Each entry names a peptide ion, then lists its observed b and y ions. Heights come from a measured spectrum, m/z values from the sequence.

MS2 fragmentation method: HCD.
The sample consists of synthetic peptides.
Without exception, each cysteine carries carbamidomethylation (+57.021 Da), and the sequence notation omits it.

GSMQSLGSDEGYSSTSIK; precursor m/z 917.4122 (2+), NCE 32
- Mz: 1430.665; h: 419; label: y14
- Mz: 1343.633; h: 366; label: y13
- Mz: 1230.548; h: 999; label: y12
- Mz: 1173.527; h: 246; label: y11
- Mz: 1086.495; h: 199; label: y10
- Mz: 971.468; h: 179; label: y9
- Mz: 842.425; h: 253; label: y8
- Mz: 785.404; h: 98; label: y7
- Mz: 622.341; h: 286; label: y6
- Mz: 535.309; h: 157; label: y5
- Mz: 491.192; h: 73; label: b5
- Mz: 448.277; h: 101; label: y4
- Mz: 404.160; h: 45; label: b4
- Mz: 347.229; h: 112; label: y3
- Mz: 276.101; h: 61; label: b3
- Mz: 260.197; h: 47; label: y2
- Mz: 147.113; h: 79; label: y1
- Mz: 145.061; h: 37; label: b2

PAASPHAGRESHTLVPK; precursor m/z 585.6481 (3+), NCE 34
- Mz: 829.442; h: 258; label: y16++
- Mz: 793.924; h: 147; label: y15++
- Mz: 756.389; h: 337; label: b15++
- Mz: 714.889; h: 131; label: y13++
- Mz: 706.855; h: 374; label: b14++
- Mz: 650.313; h: 286; label: b13++
- Mz: 599.789; h: 240; label: b12++
- Mz: 343.234; h: 108; label: y3
- Mz: 327.166; h: 166; label: b4
- Mz: 244.166; h: 999; label: y2
- Mz: 240.134; h: 288; label: b3
- Mz: 169.097; h: 296; label: b2
- Mz: 147.113; h: 499; label: y1

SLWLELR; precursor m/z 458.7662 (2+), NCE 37
- Mz: 829.493; h: 16; label: y6
- Mz: 716.409; h: 999; label: y5
- Mz: 530.330; h: 729; label: y4
- Mz: 417.246; h: 295; label: y3
- Mz: 387.203; h: 19; label: b3
- Mz: 288.203; h: 594; label: y2
- Mz: 201.123; h: 107; label: b2
- Mz: 175.119; h: 304; label: y1